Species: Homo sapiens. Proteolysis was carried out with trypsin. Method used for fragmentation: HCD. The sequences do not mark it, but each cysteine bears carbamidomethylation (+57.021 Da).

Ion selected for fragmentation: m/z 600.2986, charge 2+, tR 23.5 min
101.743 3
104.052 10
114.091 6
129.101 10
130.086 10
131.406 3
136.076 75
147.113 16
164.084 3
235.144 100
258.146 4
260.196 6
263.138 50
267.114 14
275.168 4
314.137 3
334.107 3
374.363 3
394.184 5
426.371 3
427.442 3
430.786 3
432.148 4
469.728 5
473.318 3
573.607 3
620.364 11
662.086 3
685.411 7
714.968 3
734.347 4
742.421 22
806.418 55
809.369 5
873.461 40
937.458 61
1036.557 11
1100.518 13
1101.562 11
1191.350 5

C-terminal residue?
K = lysine.

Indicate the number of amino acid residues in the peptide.
10 residues long.

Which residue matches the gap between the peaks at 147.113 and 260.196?
Gap 113.083: leucine or isoleucine (L/I), residue mass 113.084.

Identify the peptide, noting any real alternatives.
VYMGEM[Oxidation]GRLK [99%]

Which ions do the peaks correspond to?
a2 (235.14), immonium Y (136.08), y8 (937.46), y7 (806.42), b2 (263.14), y8-CH4SO (873.46), y7-CH4SO (742.42), y1 (147.11), y9 (1100.52), y1-H2O (129.10), immonium M (104.05), y1-NH3 (130.09), y2 (260.20), GEM[Oxidation] internal (334.11), y4 (473.32)

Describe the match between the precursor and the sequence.
m/z (calc) = 600.2992; error = -1.0 ppm.

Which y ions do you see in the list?
y1, y2, y4, y7, y8 and y9.